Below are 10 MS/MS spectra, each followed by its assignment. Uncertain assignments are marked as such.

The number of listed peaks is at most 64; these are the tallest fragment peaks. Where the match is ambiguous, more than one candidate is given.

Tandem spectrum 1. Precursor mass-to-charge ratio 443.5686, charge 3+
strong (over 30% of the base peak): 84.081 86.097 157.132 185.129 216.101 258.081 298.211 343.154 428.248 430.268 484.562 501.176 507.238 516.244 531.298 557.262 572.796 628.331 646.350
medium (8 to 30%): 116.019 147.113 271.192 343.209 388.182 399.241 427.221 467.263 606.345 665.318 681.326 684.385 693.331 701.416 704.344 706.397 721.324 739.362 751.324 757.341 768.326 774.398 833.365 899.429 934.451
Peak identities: [(185.13, "b2"), (430.27, "y4"), (516.24, "y9²⁺"), (157.13, "a2"), (86.10, "imm(L/I)"), (572.80, "y10²⁺"), (646.35, "y6"), (84.08, "imm(K-NH3)"), (298.21, "b3"), (507.24, "y9-H2O²⁺"), (501.18, "internal PC[Carbamidomethyl]QD"), (628.33, "y6-H2O"), (147.11, "y1"), (774.40, "y7"), (899.43, "b8")]
Assignment: AILPC[Carbamidomethyl]QDTPSVK [0.95]

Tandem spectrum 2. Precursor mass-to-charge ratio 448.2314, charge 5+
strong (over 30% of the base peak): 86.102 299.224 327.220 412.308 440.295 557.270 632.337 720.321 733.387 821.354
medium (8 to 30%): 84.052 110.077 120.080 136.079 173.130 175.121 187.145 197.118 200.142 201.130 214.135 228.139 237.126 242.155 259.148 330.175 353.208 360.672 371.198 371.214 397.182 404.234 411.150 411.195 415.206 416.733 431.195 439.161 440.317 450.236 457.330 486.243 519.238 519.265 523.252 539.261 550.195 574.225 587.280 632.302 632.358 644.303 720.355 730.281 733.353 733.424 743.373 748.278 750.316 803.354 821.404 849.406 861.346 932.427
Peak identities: [(327.22, "b3"), (299.22, "a3"), (720.32, "y6"), (557.27, "y5"), (440.30, "b4"), (539.26, "y5-H2O"), (371.20, "y3"), (803.35, "y7-H2O"), (411.20, "y7²⁺"), (360.67, "y6²⁺"), (720.36, "y13²⁺")]
Assignment: RGLLQDDAHPTLVTYADHSK [0.90]

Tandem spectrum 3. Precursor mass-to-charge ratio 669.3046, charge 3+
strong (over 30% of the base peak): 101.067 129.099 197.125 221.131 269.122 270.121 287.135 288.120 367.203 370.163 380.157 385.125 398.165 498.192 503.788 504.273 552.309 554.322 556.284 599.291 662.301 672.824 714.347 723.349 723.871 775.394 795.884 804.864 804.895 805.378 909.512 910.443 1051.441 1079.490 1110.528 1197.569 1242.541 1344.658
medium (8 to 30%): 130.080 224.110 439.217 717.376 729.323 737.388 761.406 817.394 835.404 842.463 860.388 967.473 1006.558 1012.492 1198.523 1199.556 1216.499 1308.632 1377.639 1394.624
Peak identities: [(672.82, "y11²⁺"), (804.90, "y13²⁺"), (1197.57, "y10"), (398.17, "b4"), (723.35, "y12²⁺"), (380.16, "b4-H2O"), (599.29, "y10²⁺"), (269.12, "internal GTQ-H2O"), (1110.53, "y9"), (367.20, "y3"), (1344.66, "y11"), (714.35, "y12-H2O²⁺"), (795.88, "y13-H2O²⁺"), (910.44, "y7"), (287.14, "internal GTQ"), (860.39, "y14-NH3²⁺")]
Assignment: [Gln->pyro-Glu]-QGTQYTFSSIEREEYGK [0.90]

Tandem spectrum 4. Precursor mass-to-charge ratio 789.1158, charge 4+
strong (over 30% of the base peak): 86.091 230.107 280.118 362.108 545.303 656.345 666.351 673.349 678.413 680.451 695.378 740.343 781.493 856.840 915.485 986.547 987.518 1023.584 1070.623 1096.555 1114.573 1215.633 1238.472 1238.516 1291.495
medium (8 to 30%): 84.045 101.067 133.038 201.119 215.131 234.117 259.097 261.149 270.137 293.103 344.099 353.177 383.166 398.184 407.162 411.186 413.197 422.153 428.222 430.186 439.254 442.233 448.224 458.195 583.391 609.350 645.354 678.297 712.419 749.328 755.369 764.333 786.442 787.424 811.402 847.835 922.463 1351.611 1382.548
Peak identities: [(915.49, "y8"), (856.84, "b14²⁺"), (545.30, "y5"), (1215.63, "y11"), (656.35, "y6-NH3"), (1114.57, "y10"), (362.11, "b3"), (1096.56, "y10-H2O"), (84.05, "imm(E-H2O)"), (786.44, "y7"), (422.15, "internal YEE"), (344.10, "b3-H2O"), (847.84, "b14-H2O²⁺")]
Assignment: NSC[Carbamidomethyl]ISEEERDAYEELLTQAEIQGNINK [0.90]

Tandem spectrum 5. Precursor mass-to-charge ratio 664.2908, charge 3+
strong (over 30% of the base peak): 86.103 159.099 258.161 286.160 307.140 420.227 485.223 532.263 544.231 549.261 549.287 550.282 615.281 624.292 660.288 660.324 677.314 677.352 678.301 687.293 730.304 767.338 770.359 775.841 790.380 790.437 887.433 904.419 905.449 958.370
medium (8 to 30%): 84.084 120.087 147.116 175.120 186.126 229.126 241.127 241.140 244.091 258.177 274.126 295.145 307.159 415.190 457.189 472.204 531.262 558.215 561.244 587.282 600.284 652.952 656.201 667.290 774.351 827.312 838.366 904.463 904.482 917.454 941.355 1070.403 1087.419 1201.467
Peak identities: [(307.14, "y2"), (258.16, "a2"), (549.26, "y4"), (677.31, "y5"), (420.23, "y3"), (660.29, "y5-NH3"), (286.16, "b2"), (958.37, "b8"), (730.30, "b6"), (615.28, "b5"), (544.23, "b4"), (887.43, "y7-NH3"), (531.26, "y4-H2O"), (415.19, "b3"), (587.28, "a5"), (1201.47, "b10"), (941.36, "b8-NH3"), (904.46, "y7"), (1070.40, "b9-NH3"), (827.31, "b7-NH3"), (1087.42, "b9")]
Assignment: WVEEADNNENLQEIC[Carbamidomethyl]K [0.99]

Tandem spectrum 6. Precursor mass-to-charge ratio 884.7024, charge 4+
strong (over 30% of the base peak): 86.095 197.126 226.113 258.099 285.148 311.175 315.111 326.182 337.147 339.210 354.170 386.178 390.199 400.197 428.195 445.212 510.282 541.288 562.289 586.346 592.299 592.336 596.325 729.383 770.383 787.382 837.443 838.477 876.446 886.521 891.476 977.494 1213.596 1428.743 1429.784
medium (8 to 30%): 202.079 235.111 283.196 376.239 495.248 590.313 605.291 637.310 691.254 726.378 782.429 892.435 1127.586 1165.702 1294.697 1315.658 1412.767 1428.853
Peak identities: [(354.17, "internal QPQ"), (1428.74, "y12"), (592.30, "y5"), (770.38, "y13-NH3²⁺"), (86.10, "imm(L/I)"), (386.18, "internal TFH"), (787.38, "b7"), (562.29, "y15³⁺"), (390.20, "internal FEL"), (495.25, "y4"), (202.08, "b2")]
Assignment: NSPVFELLPC[Carbamidomethyl]GIIQGEPGAQPQLITFHPSFNK [0.90]

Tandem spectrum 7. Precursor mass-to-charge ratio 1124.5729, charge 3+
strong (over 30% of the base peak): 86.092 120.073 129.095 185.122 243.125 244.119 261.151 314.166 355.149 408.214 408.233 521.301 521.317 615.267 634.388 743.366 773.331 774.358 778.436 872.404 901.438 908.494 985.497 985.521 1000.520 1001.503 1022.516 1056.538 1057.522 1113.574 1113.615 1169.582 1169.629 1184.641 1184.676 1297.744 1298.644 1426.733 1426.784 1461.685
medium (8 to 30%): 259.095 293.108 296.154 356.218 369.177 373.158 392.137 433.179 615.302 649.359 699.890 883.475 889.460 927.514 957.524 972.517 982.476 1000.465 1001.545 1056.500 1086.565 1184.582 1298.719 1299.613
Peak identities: [(1184.64, "b12"), (521.30, "y4"), (1000.52, "b10"), (778.44, "y7"), (1169.58, "y10"), (1426.73, "b14"), (261.15, "y2"), (1113.57, "b11"), (1022.52, "y9"), (1298.64, "y11"), (901.44, "b9"), (1461.69, "y12"), (743.37, "b7"), (634.39, "y5"), (927.51, "b18²⁺"), (356.22, "internal LEL"), (972.52, "a10"), (889.46, "y8-H2O"), (649.36, "b13²⁺")]
Assignment: KPPTFGDASVIALELLNSGYEFDEGSIIFNK [0.99]

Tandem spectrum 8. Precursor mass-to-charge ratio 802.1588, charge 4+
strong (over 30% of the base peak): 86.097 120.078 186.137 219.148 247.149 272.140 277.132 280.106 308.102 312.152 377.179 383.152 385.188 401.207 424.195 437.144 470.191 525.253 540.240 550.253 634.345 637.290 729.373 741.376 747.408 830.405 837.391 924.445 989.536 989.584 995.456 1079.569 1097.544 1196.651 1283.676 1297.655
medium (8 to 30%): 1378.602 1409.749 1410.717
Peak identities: [(86.10, "imm(L/I)"), (120.08, "imm(F)"), (219.15, "a2"), (247.15, "b2"), (1283.68, "b12"), (989.54, "y9"), (634.35, "y6"), (1097.54, "b10"), (401.21, "internal SELA"), (1079.57, "b10-H2O"), (1196.65, "b11"), (1409.75, "y12")]
Assignment: VFLPSHSLDTVSPSDTLLC[Carbamidomethyl]FELLSSELAK [0.90]

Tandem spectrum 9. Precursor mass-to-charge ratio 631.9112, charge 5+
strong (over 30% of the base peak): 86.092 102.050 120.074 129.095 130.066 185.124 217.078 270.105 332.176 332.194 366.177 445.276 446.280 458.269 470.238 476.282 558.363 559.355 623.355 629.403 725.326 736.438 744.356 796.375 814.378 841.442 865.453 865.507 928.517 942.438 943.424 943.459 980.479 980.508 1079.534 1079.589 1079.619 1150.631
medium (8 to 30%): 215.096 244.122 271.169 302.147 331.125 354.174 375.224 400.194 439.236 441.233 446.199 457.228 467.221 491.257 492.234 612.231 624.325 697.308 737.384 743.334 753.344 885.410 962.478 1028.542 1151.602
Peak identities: [(796.38, "b7-H2O"), (814.38, "b7"), (445.28, "y4"), (725.33, "b6-H2O"), (942.44, "b8"), (928.52, "y10"), (332.19, "y3"), (558.36, "y5"), (629.40, "y6"), (743.33, "b6"), (271.17, "y5-NH3²⁺"), (612.23, "b5-H2O")]
Assignment: ETFHDIAQVASEFPGAQHYVGGNAALIGQK [0.90]

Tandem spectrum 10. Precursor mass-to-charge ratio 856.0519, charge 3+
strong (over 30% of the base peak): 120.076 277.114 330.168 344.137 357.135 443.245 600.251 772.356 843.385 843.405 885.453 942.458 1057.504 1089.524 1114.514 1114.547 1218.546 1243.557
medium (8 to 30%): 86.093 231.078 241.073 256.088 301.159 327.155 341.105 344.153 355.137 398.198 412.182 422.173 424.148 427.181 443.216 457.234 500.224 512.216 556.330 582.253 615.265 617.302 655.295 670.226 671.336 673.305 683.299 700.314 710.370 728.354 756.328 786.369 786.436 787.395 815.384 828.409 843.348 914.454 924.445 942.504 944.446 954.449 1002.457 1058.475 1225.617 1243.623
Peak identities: [(772.36, "y13²⁺"), (1089.52, "y9"), (1058.48, "y18²⁺")]
Assignment: ESSFEESNIEDPLIVTPDC[Carbamidomethyl]QEK [0.60]

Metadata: The material is from Homo sapiens. Deep one-shot shotgun proteome profiling of a human induced pluripotent stem cell line using a two-meter monolithic silica C18 capillary column without prefractionation. Measurements were done in triplicate to build a customized protein database; there are no experimental groups. Digestion protease: trypsin. The instrument used was TripleTOF 5600.